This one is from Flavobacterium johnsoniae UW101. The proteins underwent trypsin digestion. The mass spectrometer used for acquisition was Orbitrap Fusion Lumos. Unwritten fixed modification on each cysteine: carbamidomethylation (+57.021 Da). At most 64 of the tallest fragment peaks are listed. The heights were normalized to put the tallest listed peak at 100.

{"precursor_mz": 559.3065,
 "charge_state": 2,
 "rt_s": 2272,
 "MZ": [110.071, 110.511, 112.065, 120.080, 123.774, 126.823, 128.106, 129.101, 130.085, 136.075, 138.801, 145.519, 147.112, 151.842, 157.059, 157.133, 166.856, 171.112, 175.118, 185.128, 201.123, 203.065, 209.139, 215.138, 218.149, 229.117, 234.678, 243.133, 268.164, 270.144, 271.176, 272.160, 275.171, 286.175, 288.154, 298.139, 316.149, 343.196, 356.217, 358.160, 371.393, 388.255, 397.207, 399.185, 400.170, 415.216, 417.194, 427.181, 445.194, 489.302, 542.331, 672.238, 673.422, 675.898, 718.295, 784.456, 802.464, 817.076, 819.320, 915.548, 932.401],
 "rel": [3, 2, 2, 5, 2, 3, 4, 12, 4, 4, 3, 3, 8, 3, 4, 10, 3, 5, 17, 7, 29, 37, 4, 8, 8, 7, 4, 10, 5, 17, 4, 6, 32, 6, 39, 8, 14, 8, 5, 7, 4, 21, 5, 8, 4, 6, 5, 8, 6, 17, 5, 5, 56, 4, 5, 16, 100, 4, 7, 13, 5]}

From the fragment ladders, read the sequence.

The precursor m/z of 559.3065 at charge 2+ translates to a neutral mass of 1116.598 Da.

y-ion ladder, read starting at the C-terminus, from H2O plus a proton (19.018):
y1 147.112: +128.094 = K
y2 218.149: +71.037 = A
y3 275.171: +57.022 = G
y4 388.255: +113.084 = L/I
y5 489.302: +101.047 = T
y7 673.422: +184.120 = a gap that could be A + L/I
y8 802.464: +129.042 = E
y9 915.548: +113.084 = L/I
Last y ion to whole peptide (MH+): 202.06 = a gap that could be A + M, or D + S

b series, N-terminal end first, starting from the mass of a proton (1.007):
b2 203.065: +202.058 = a gap that could be A + M, or D + S
b3 316.149: +113.084 = L/I
b4 445.194: +129.045 = E

Sequence with mass gaps: <gap 202.058>LE<gap 184.120>TLGAK. L = Leu or Ile.

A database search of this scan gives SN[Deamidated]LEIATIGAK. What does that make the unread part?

- SN[Deamidated]: calculated 202.059, observed 202.058
- IA: calculated 184.121, observed 184.120
The peptide's calculated mass is 1116.603 Da.

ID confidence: firm
Fragment matches: 802.464 is y(8); 673.422 is y(7); 288.154 is a(3); 203.065 is b(2); 275.171 is y(3); 201.123 is y(2)-NH3; 388.255 is y(4); 489.302 is y(5); 784.456 is y(8)-H2O; 316.149 is b(3); 915.548 is y(9); 129.101 is y(1)-H2O; 243.133 is internal LE; 157.133 is internal IA-CO; 147.112 is y(1); 427.181 is b(4)-H2O; 298.139 is b(3)-H2O; 218.149 is y(2); 343.196 is internal ATIG; 215.138 is internal TI; 229.117 is internal N[Deamidated]L; 358.160 is internal N[Deamidated]LE; 185.128 is internal IA; 445.194 is b(4); 415.216 is internal EIAT; 272.160 is y(6)-NH3²⁺; 286.175 is internal IAT; 542.331 is y(6)-H2O; 268.164 is internal IAT-H2O; 417.194 is a(4); 171.112 is internal IG; 356.217 is internal LEI; 130.085 is y(1)-NH3